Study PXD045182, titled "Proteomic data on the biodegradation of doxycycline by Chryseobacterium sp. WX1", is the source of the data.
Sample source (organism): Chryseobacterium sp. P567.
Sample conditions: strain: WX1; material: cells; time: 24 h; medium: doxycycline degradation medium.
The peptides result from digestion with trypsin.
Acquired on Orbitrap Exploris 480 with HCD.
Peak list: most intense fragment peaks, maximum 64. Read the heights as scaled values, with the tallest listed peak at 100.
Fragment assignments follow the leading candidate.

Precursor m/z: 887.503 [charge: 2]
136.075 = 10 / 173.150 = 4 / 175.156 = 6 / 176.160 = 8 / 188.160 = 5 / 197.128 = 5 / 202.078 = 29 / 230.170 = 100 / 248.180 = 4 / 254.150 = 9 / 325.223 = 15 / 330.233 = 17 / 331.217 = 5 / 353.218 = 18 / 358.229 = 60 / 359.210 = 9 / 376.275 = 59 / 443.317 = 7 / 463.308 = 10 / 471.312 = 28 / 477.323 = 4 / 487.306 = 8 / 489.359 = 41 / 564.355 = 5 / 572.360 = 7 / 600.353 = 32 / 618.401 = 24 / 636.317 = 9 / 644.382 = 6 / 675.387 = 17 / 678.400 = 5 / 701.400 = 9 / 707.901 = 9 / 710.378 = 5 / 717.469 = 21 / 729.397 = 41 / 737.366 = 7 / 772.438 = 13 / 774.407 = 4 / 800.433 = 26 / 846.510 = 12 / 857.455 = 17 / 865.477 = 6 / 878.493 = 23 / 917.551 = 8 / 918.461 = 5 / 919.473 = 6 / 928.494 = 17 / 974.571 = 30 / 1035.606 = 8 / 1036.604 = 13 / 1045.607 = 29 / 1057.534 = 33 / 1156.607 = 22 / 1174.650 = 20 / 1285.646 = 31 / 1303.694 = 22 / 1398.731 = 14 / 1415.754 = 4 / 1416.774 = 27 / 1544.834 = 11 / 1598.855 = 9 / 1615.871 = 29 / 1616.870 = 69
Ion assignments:
mz,ion
376.275,y1+
489.359,y2+
618.401,y3+
717.469,y4+
846.510,y5+
917.551,y6+
974.571,y7+
1045.607,y8+
1174.650,y9+
1303.694,y10+
1416.774,y11+
358.229,b1+
471.312,b2+
600.353,b3+
729.397,b4+
800.433,b5+
857.455,b6+
928.494,b7+
1057.534,b8+
1156.607,b9+
1285.646,b10+
1398.731,b11+
330.233,a1+
443.317,a2+
572.360,a3+
701.400,a4+
772.438,a5+
878.493,parent-H2O++
230.170,tag ion
Peptide call: (+229.16)-QLEEAGAEVELK(+229.16)
Reliability: 0.99
Modified residues: a TMT 6/10/11-plex tag on the N-terminus and a TMT 6/10/11-plex tag on K12 | Chemical formula: C72[13C]8H134N16[15N]2O26 | Intensity explained: 68% | Residues whose order the peaks leave open: none